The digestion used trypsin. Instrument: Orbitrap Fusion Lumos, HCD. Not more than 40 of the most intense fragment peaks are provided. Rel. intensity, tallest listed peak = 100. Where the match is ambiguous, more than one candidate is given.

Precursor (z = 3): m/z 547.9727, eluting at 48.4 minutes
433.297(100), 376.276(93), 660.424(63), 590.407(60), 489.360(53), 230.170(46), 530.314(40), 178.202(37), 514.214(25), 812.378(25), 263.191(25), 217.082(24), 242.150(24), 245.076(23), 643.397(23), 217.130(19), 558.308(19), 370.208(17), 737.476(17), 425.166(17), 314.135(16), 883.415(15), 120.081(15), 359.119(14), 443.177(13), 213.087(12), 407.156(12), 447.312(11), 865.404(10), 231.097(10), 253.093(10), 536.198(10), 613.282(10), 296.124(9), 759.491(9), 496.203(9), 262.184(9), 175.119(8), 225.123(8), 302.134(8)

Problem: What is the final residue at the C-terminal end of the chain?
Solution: Lysine, written K.

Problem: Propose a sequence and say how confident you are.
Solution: LQQPDTEAVLNGK[TMT6plex] 99%

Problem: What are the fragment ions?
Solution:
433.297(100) y2, 376.276(93) y1, 660.424(63) y4, 590.407(60) unknown, 489.360(53) unknown, 230.170(46) cleaved tag, 530.314(40) y3-NH3, 178.202(37) unknown, 514.214(25) internal-PDTEA, 812.378(25) b7, 263.191(25) unknown, 217.082(24) internal-DT, 242.150(24) b2, 245.076(23) unknown, 643.397(23) y4-NH3, 217.130(19) unknown, 558.308(19) unknown, 370.208(17) b3, 737.476(17) unknown, 425.166(17) unknown, 314.135(16) internal-PDT, 883.415(15) b8, 120.081(15) unknown, 359.119(14) unknown, 443.177(13) internal-PDTE, 213.087(12) internal-PD, 407.156(12) unknown, 447.312(11) unknown, 865.404(10) b8-H2O, 231.097(10) internal-TE, 253.093(10) unknown, 536.198(10) unknown, 613.282(10) internal-PDTEAV, 296.124(9) internal-PDT-H2O, 759.491(9) y5, 496.203(9) unknown, 262.184(9) unknown, 175.119(8) unknown, 225.123(8) b2-NH3, 302.134(8) internal-TEA

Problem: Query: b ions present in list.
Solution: b2, b3, b7 and b8.

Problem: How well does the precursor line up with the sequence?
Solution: Compared with the calculated m/z (547.9718), the error amounts to +1.6 ppm.

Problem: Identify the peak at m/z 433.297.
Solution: Identity of m/z 433.297: y2 - the last 2 residues (GK), charge 1+.

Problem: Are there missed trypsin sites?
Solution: No missed cleavages.